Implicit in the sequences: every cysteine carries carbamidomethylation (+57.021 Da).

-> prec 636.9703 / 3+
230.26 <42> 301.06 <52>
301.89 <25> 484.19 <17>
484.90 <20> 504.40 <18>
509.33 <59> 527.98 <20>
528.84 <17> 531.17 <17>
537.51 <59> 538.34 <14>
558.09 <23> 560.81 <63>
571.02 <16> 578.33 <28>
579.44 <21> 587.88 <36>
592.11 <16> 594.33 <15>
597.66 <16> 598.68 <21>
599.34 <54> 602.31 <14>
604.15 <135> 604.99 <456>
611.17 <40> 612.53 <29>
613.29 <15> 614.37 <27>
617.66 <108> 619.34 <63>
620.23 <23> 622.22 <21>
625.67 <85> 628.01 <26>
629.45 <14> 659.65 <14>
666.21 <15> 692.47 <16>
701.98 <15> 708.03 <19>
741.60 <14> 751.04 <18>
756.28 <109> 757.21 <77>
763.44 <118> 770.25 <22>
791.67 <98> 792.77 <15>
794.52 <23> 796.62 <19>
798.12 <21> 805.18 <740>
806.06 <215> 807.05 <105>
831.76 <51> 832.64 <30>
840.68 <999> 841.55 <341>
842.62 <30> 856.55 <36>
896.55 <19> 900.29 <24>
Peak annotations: 301.06 is b3, 578.33 is b6-H3PO4, 617.66 is y10^2, 756.28 is y12^2 or b7-NH3, 791.67 is y14-H3PO4^2, 794.52 is y6, 805.18 is y13^2, 840.68 is y14^2
Suggested sequence: TQAPPT[+79.9663]PDKVQMTWTK
Certainty: confident
PTMs: phosphorylation on T6 | Elemental formula: C81H130N21O28PS | Mass error: +2.0 ppm | Protein: Solute carrier family 12 member 7 (Slc12a7, Q9WVL3) | Location: 968-983 | Protein's organism: Mus musculus | Order not fixed by the main ion series: T1-Q2, P4-T6, P7-V10, Q11-K16

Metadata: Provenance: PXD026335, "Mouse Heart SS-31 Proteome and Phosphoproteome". This one is from Mus musculus. Sample details: material: heart; extract: phosphopeptide enrichment (Fe-IMAC); method: LTQ Orbitrap Velos, CID ion trap MS/MS. The enzyme used for digestion was trypsin. Tandem mass spectra were obtained by CID. Expect fragment mass errors of up to 0.5 m/z.